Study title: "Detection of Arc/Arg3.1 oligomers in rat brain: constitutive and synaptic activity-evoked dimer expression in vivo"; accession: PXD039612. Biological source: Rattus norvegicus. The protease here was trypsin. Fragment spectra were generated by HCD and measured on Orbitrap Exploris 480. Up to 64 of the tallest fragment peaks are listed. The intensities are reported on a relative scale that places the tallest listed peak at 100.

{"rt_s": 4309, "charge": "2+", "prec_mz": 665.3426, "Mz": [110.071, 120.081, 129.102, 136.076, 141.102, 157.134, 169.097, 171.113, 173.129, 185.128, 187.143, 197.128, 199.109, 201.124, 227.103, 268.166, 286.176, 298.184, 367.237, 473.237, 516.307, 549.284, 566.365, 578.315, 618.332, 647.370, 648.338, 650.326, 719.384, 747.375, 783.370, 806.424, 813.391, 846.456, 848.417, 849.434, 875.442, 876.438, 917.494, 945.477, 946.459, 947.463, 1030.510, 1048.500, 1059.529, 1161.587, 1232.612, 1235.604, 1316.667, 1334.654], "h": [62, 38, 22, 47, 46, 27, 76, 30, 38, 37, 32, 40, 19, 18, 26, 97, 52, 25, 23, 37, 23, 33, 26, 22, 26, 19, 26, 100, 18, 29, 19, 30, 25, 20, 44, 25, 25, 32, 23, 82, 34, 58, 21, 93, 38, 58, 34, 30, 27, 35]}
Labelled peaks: 618.332 y5, 747.375 y6 +E, 876.438 y7 +E, 947.463 y8 +A, 1048.500 y9 +T, 1161.587 y10 +L, 1232.612 y11 +A, 169.097 b2 +PA, 1030.510 y9-H2O, 141.102 a2, 268.166 int. ALT-H2O, 286.176 int. ALT
Best match: PALTAEEWLSGR, almost certain
Modified residues: none
Formula: C59H92N16O19
Calculated mass: 1328.6725 Da
Bond coverage: 7 of 11
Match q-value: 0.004
From protein: Coronin-1A (Coro1a, Q91ZN1)